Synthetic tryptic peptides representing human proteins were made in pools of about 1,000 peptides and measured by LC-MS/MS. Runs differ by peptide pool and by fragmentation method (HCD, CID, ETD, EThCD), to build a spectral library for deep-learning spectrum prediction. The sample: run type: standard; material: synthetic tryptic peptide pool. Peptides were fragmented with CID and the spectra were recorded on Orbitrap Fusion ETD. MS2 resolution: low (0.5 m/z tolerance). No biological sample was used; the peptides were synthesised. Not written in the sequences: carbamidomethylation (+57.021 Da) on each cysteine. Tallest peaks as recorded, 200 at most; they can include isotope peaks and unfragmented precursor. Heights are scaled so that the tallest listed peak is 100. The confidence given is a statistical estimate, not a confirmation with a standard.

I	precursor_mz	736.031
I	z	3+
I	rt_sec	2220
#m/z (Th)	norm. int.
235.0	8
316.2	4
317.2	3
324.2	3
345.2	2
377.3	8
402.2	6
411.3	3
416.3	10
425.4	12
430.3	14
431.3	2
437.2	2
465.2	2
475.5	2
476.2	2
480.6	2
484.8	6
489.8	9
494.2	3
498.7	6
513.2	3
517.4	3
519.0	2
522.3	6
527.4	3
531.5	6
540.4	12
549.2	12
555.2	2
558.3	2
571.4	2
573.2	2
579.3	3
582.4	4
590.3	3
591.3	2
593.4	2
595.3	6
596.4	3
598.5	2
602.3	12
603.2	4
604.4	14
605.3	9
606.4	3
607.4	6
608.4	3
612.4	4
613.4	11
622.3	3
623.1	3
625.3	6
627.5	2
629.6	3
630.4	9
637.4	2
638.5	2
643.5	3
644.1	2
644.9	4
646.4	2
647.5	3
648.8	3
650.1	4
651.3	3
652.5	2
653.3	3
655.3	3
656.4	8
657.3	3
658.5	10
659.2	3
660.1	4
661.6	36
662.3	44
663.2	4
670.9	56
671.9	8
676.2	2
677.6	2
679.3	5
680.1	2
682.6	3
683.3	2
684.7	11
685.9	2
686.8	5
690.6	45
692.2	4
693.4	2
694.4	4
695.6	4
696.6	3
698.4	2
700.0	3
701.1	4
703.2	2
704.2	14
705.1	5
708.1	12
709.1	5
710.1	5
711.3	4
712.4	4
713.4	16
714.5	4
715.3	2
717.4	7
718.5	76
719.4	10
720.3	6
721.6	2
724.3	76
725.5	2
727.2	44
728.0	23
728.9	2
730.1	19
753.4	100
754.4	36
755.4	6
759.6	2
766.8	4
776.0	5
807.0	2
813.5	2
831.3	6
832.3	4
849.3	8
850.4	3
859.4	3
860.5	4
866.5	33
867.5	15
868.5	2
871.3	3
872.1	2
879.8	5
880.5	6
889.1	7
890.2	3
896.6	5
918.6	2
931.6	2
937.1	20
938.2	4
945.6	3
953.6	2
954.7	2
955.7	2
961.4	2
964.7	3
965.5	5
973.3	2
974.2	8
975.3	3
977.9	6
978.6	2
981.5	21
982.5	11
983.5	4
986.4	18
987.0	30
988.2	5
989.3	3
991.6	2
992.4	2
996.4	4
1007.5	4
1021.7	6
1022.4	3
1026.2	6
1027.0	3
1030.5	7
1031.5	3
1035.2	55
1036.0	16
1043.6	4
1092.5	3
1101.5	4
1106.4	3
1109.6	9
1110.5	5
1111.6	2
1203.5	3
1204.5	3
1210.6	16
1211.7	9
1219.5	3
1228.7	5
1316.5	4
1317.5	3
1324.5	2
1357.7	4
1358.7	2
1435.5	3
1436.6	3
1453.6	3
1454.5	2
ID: HPVMCSHFTQDLPPELGIK
P(correct): 99%
Modifications: only the fixed ones
Bond coverage: 12 of 18
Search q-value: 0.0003
Stretches of unproven order: C5-H7, P14-E15, L16-K19
Marked peaks: 430.3 = y4, 656.4 = y6, 753.4 = y7, 866.5 = y8, 981.5 = y9, 1109.6 = y10, 1210.6 = y11, 1357.7 = y12, 937.1 = y16 2+, 986.4 = y17 2+, 1035.2 = y18 2+, 690.6 = y18 3+, 235.0 = b2, 465.2 = b4, 849.3 = b7, 425.4 = b7 2+, 996.4 = b8, 549.2 = b9 2+, 613.4 = b10 2+, 670.9 = b11 2+, 1453.6 = b12, 727.2 = b12 2+, 540.4 = b9-H2O 2+, 604.4 = b10-H2O 2+, 661.6 = b11-H2O 2+, 718.5 = b12-H2O 2+, 730.1 = p-H2O 3+, 431.3 = y4 isotope, 657.3 = y6 isotope, 754.4 = y7 isotope, 850.4 = b7 isotope, 867.5 = y8 isotope, 982.5 = y9 isotope, 1110.5 = y10 isotope, 1211.7 = y11 isotope, 1358.7 = y12 isotope, 1454.5 = b12 isotope